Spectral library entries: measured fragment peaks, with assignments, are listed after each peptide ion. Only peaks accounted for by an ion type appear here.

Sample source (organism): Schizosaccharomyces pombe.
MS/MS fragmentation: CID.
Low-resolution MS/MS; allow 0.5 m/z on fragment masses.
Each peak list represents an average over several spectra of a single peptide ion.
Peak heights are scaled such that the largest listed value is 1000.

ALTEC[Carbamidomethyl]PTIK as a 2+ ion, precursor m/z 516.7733
185.20: 13 "b2"
286.20: 12 "b3"
415.60: 29 "y7-H2O++"
424.80: 123 "y7++"
458.30: 20 "y4"
507.80: 1000 "p-H2O++"
618.30: 52 "y5"
747.40: 38 "y6"
848.40: 142 "y7"
849.40: 12 "y7 M+1"
Estimated confidence: 99%

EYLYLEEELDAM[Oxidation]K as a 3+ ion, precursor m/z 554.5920
275.10: 71 "b2-H2O"
406.30: 98 "b6++ or b3"
426.40: 184 "y7++"
480.20: 670 "y4"
490.60: 208 "y8++"
526.20: 69 "b8-H2O++"
593.30: 451 "y5"
594.40: 86 "y5 M+1"
619.70: 79 "y10-H2O++"
628.90: 1000 "y10++"
682.30: 125 "b5"
685.40: 476 "y11++"
705.30: 57 "y6-NH3"
722.40: 137 "y6"
811.20: 182 "b6"
851.30: 396 "y7"
1069.30: 130 "b8"
Estimated confidence: 99%

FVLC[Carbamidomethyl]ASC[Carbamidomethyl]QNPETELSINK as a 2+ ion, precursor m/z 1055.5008
374.30: 71 "y3"
461.40: 304 "y4"
574.30: 198 "y5"
678.30: 95 "b6"
703.30: 132 "y6"
804.50: 223 "y7"
820.50: 73 "b7-H2O"
838.50: 58 "b7"
875.90: 309 "y15++"
923.60: 98 "y16-H2O++"
932.50: 443 "y16++"
948.30: 75 "b8-H2O"
966.40: 238 "b8"
1030.50: 1000 "y9"
1031.50: 199 "y9 M+1"
1080.40: 256 "b9"
1081.30: 113 "b9 M+1"
1127.60: 60 "y10-NH3"
1144.60: 590 "y10"
1145.50: 153 "y10 M+1"
1255.60: 105 "y11-NH3"
1272.50: 212 "y11"
1306.50: 148 "b11"
1407.60: 85 "b12"
1432.60: 309 "y12"
1518.60: 146 "b13-H2O"
1519.70: 498 "y13"
1520.60: 122 "y13 M+1"
1536.50: 158 "b13"
1590.70: 225 "y14"
1591.50: 86 "y14 M+1"
1631.60: 109 "b14-H2O"
1632.60: 130 "b14-NH3"
1649.70: 515 "b14"
1650.70: 147 "b14 M+1"
1718.80: 109 "b15-H2O"
1750.60: 79 "y15"
1831.70: 224 "b16-H2O"
1832.70: 201 "b16-H2O M+1"
1849.70: 482 "b16"
1850.80: 150 "b16 M+1"
1963.80: 106 "b17"
Estimated confidence: 99%

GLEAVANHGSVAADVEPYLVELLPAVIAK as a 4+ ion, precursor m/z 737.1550
554.00: 274 "b12++"
589.40: 301 "b13++"
598.40: 1000 "y6"
599.50: 158 "y6 M+1"
646.90: 294 "b14++"
687.50: 162 "b15-H2O++"
696.50: 974 "b15++"
711.50: 383 "y7"
713.60: 248 "y13++"
761.10: 306 "b16++"
778.10: 672 "y14++"
824.60: 138 "y8"
827.60: 151 "y15++"
885.10: 235 "y16++"
890.90: 61 "b18++"
920.70: 222 "y17++"
936.40: 87 "b10"
953.60: 141 "y9"
956.20: 76 "y18++"
1035.60: 104 "b11"
1061.70: 191 "b21++"
1106.60: 47 "b12"
1118.30: 202 "b22++"
Estimated confidence: 99%

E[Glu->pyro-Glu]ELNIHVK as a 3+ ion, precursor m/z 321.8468
228.20: 29 "y2-H2O"
241.10: 115 "b2"
248.70: 189 "y4++"
305.80: 1000 "y5++"
316.10: 88 "p-H2O+++"
354.00: 120 "b3"
355.10: 11 "b3 M+1"
362.30: 494 "y6++"
Estimated confidence: 99%